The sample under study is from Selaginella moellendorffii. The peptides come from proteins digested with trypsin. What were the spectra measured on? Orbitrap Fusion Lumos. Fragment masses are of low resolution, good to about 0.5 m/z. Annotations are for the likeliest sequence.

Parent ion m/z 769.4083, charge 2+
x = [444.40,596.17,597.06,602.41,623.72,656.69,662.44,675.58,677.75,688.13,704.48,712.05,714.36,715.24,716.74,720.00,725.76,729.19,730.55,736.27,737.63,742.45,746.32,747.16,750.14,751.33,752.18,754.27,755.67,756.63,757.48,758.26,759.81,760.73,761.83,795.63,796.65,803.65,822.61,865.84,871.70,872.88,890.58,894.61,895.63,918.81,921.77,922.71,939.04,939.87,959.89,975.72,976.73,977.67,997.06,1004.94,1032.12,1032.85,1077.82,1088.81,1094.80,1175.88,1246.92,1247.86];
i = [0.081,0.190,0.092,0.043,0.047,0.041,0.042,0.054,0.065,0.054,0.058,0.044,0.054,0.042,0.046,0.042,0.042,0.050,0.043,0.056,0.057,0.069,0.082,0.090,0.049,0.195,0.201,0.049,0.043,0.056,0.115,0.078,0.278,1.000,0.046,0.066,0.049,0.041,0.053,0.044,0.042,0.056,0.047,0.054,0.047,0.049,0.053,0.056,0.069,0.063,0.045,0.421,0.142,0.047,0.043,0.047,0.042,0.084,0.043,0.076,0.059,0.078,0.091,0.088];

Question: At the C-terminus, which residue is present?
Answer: R (arginine).

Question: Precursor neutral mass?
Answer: 1536.802 Da, from (m/z − 1.00728) × 2.

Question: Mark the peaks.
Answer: 444.40 y4, 602.41 b6-18, 656.69 y6, 760.73 p-18^2, 803.65 y7, 975.72 y9, 976.73 y9 isotope, 1088.81 y10, 1094.80 b10, 1175.88 y11, 1246.92 y12, 1247.86 y12 isotope

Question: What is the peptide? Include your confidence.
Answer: QYASIGDM[Oxidation]IVAVVR
Assignment confidence: secure, 99%

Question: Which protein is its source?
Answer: 50S ribosomal protein L14, chloroplastic (SELMODRAFT_137846, D8TEA4), residues 31 to 44; it is shared, with other genes numbering 1.

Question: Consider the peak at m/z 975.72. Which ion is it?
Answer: The signal at m/z 975.72 is annotated y9: the last 9 residues (GDMIVAVVR), charge 1+.

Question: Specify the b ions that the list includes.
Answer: b10.

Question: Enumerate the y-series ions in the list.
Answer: y4, y6, y7, y9, y10, y11 and y12.